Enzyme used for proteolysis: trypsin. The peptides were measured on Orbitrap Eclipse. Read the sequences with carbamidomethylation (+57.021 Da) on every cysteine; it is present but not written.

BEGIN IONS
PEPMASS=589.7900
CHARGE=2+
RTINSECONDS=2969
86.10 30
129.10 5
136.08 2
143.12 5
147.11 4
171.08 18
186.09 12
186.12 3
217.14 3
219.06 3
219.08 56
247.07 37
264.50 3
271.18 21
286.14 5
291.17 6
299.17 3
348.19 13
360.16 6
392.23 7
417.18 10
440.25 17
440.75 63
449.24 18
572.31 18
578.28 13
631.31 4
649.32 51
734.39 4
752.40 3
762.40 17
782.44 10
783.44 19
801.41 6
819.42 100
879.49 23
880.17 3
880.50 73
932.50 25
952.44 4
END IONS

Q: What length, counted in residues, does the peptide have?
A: It has 12 residues.

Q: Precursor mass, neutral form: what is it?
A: Taking the proton mass 1.00728 off the m/z and then multiplying by 2 gives 1177.565 Da.

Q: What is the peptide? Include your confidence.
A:
- DMIGIAETGSGK: 99%

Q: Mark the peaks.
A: y_1 at 147.11, y_3 at 291.17, y_4 at 348.19, y_5 at 449.24, y_6 at 578.28, y_7 at 649.32, y_8 at 762.40, y_9 at 819.42, y_10 at 932.50, b_2 at 247.07, b_3 at 360.16, b_4 at 417.18, y_1-H2O at 129.10, y_2-H2O at 186.12, y_7-H2O at 631.31, y_9-H2O at 801.41, a_2 at 219.08, Imm-L/I at 86.10
Likely interfering peptide: AGGLPPLPEQAK (2+, m/z 589.33): b_3 at 186.09, b_4 at 299.17, y_5 at 572.31, y_7 at 782.44, y_8 at 879.49